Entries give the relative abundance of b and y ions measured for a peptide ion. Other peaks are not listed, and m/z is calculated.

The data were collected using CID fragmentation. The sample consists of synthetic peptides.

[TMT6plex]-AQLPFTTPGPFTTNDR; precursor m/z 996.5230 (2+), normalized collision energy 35
(301.207 80) "b1"
(404.189 10) "y3"
(429.266 520) "b2"
(505.237 20) "y4"
(542.350 520) "b3"
(606.284 30) "y5"
(639.403 40) "b4"
(786.471 120) "b5"
(850.405 50) "y7"
(887.519 190) "b6"
(907.427 50) "y8"
(1004.480 280) "y9"
(1105.527 150) "y10"
(1142.641 40) "b9"
(1206.575 120) "y11"
(1353.643 50) "y12"
(1386.762 30) "b11"
(1450.696 1000) "y13"
(1487.810 10) "b12"
(1563.780 110) "y14"
(1691.839 40) "y15"
(1702.900 10) "b14"
(1817.927 120) "b15"

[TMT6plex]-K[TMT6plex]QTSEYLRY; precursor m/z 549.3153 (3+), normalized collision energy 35
(294.218 143) "b1++"
(358.247 71) "b2++"
(408.771 143) "b3++"
(452.287 143) "b4++"
(516.808 929) "b5++"
(530.259 71) "y8++"
(598.340 1000) "b6++"
(614.330 214) "y4"
(654.882 714) "b7++"
(830.404 71) "y6"

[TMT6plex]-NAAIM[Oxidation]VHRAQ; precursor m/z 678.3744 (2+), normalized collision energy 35
(344.213 160) "b1"
(374.215 110) "y3"
(415.250 190) "b2"
(486.287 220) "b3"
(491.771 50) "b7++"
(506.771 90) "y9++"
(511.274 170) "y4"
(569.821 670) "b8++"
(599.371 230) "b4"
(605.340 1000) "b9++"
(610.342 180) "y5"
(746.407 80) "b5"
(757.377 80) "y6"
(845.475 150) "b6"
(870.461 110) "y7"
(941.499 80) "y8"
(982.534 90) "b7"
(1012.536 80) "y9"
(1138.635 40) "b8"
(1209.672 20) "b9"

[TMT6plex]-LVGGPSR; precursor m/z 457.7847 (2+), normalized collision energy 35
(175.119 310) "y1"
(237.127 10) "y5++"
(262.151 20) "y2"
(286.661 20) "y6++"
(343.254 660) "b1"
(359.204 90) "y3"
(416.225 110) "y4"
(442.323 720) "b2"
(473.247 580) "y5"
(499.344 320) "b3"
(556.366 1000) "b4"
(572.315 870) "y6"
(653.418 50) "b5"
(740.450 640) "b6"

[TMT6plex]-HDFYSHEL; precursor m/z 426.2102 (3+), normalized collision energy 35
(132.102 57) "y1"
(184.118 114) "b1++"
(241.632 514) "b2++"
(243.121 429) "y4++"
(261.145 57) "y2"
(315.166 571) "b3++"
(324.653 114) "y5++"
(367.229 628) "b1"
(396.698 200) "b4++"
(398.203 429) "y3"
(440.214 29) "b5++"
(455.701 29) "y7++"
(482.256 771) "b2"
(485.235 628) "y4"
(508.743 886) "b6++"
(573.264 628) "b7++"
(629.324 286) "b3"
(648.299 1000) "y5"
(792.388 86) "b4"
(795.367 143) "y6"
(879.420 143) "b5"

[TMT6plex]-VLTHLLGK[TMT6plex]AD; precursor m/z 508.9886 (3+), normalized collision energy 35
(329.239 10) "b1"
(340.718 1000) "b4++"
(366.726 70) "y5++"
(397.260 980) "b5++"
(423.268 120) "y6++"
(442.323 40) "b2"
(453.802 310) "b6++"
(482.313 120) "b7++"
(491.798 30) "y7++"
(542.322 20) "y8++"
(543.370 180) "b3"
(562.340 80) "y3"
(598.864 10) "y9++"
(619.361 730) "y4"
(680.429 340) "b4"
(732.445 600) "y5"
(793.513 30) "b5"
(845.529 90) "y6"

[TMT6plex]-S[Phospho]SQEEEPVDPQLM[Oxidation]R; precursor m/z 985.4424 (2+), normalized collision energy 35
(397.169 30) "b1"
(484.201 10) "b2"
(612.259 20) "b3"
(615.295 20) "y10++"
(660.350 1000) "y5"
(679.816 10) "y11++"
(741.302 70) "b4"
(743.846 10) "y12++"
(775.377 70) "y6"
(787.362 10) "y13++"
(870.344 110) "b5"
(874.445 30) "y7"
(971.498 100) "y8"
(999.387 170) "b6"
(1100.541 50) "y9"
(1195.508 80) "b8"
(1229.583 40) "y10"
(1310.535 820) "b9"
(1358.626 30) "y11"
(1535.646 10) "b11"
(1573.716 30) "y13"
(1795.766 10) "b13"

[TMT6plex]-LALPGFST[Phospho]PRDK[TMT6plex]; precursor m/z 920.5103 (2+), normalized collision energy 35
(343.254 100) "b1"
(376.276 280) "y1"
(414.291 170) "b2"
(491.303 40) "y2"
(527.375 310) "b3"
(580.289 20) "y7++"
(608.800 60) "y8++"
(624.428 20) "b4"
(647.404 20) "y3"
(657.326 40) "y9++"
(675.363 40) "b10++"
(681.450 30) "b5"
(713.868 40) "y10++"
(732.876 170) "b11++"
(744.457 1000) "y4"
(749.387 40) "y11++"
(828.518 70) "b6"
(1012.503 20) "y6"
(1096.564 20) "b8"
(1159.571 30) "y7"
(1216.593 80) "y8"
(1313.645 190) "y9"
(1349.718 40) "b10"
(1426.729 20) "y10"
(1464.745 150) "b11"
(1497.766 30) "y11"

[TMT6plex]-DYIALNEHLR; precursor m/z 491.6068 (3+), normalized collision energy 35
(175.119 70) "y1"
(213.135 60) "y3++"
(277.656 20) "y4++"
(288.203 150) "y2"
(334.677 180) "y5++"
(345.197 40) "b1"
(391.219 190) "y6++"
(425.262 340) "y3"
(426.738 190) "y7++"
(483.280 10) "y8++"
(508.260 320) "b2"
(554.305 300) "y4"
(564.812 30) "y9++"
(593.309 250) "b8++"
(621.345 510) "b3"
(649.851 80) "b9++"
(668.347 790) "y5"
(692.382 1000) "b4"
(781.432 190) "y6"
(805.466 180) "b5"
(852.469 90) "y7"
(919.509 30) "b6"
(1048.551 40) "b7"

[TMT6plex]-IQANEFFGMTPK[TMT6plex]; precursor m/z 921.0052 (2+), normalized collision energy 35
(343.254 160) "b1"
(376.276 220) "y1"
(455.257 10) "y6++"
(471.313 220) "b2"
(473.328 1000) "y2"
(542.350 100) "b3"
(574.376 180) "y3"
(656.393 150) "b4"
(705.417 80) "y4"
(749.882 10) "y11++"
(762.438 380) "y5"
(785.435 470) "b5"
(909.507 130) "y6"
(932.504 260) "b6"
(1056.575 310) "y7"
(1079.572 320) "b7"
(1136.594 220) "b8"
(1185.618 100) "y8"
(1267.634 350) "b9"
(1299.661 160) "y9"
(1368.682 530) "b10"
(1370.698 190) "y10"
(1465.735 30) "b11"
(1498.756 190) "y11"

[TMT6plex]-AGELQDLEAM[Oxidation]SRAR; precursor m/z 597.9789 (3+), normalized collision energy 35
(354.185 250) "y6++"
(475.248 1000) "y8++"
(487.271 500) "b3"
(843.441 1000) "b6"

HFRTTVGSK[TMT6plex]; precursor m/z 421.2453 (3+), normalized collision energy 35
(221.121 20) "b3++"
(232.158 40) "y2++"
(271.645 10) "b4++"
(285.135 40) "b2"
(310.202 30) "y4++"
(322.169 60) "b5++"
(360.726 10) "y5++"
(371.703 160) "b6++"
(376.276 220) "y1"
(400.214 490) "b7++"
(411.250 40) "y6++"
(443.730 60) "b8++"
(463.308 110) "y2"
(489.301 130) "y7++"
(520.329 380) "y3"
(542.283 10) "b4"
(562.835 1000) "y8++"
(619.398 40) "y4"
(643.331 40) "b5"
(742.399 30) "b6"

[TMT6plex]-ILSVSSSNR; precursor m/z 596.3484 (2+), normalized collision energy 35
(175.119 60) "y1"
(289.162 30) "y2"
(325.167 10) "y6++"
(343.254 590) "b1"
(376.194 110) "y3"
(456.338 410) "b2"
(463.226 80) "y4"
(543.370 460) "b3"
(550.258 300) "y5"
(642.439 440) "b4"
(649.326 260) "y6"
(729.471 300) "b5"
(736.358 660) "y7"
(816.503 340) "b6"
(849.442 1000) "y8"
(903.535 130) "b7"
(1017.578 290) "b8"